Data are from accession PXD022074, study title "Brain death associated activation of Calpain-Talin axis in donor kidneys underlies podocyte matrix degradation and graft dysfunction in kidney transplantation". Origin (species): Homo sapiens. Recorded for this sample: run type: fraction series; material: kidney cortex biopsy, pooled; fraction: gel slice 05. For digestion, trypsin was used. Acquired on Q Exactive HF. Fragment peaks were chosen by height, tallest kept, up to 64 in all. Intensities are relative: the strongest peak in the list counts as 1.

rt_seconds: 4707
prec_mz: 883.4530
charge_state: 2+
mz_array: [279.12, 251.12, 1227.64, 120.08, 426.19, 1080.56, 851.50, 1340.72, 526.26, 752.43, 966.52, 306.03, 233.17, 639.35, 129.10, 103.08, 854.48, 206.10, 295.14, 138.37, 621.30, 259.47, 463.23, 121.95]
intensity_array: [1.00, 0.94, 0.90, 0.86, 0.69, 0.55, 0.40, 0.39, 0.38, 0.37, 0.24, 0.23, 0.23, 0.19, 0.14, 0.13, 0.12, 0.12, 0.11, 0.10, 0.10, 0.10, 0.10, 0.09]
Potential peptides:
- MFFLFNDVLLYTSR (0.99)
Monoisotopic mass: 1764.8909 Da | Precursor mass error: +0.3 ppm | Share of listed intensity explained: 83% | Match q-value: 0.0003 | Protein: FERM, ARHGEF and pleckstrin domain-containing protein 1 (FARP1, Q9Y4F1) | Position in protein: 778-791 | Species: Homo sapiens | Neutral mass: 1764.891 Da | Residues the ladder does not order: M1-F2, Y11-R14
Identified fragments: {"279.12": "b2", "251.12": "a2", "1227.64": "y10", "120.08": "F immonium", "426.19": "b3", "1080.56": "y9", "851.50": "y7", "1340.72": "y11", "526.26": "y4", "752.43": "y6", "966.52": "y8", "639.35": "y5", "295.14": "int(FF)"}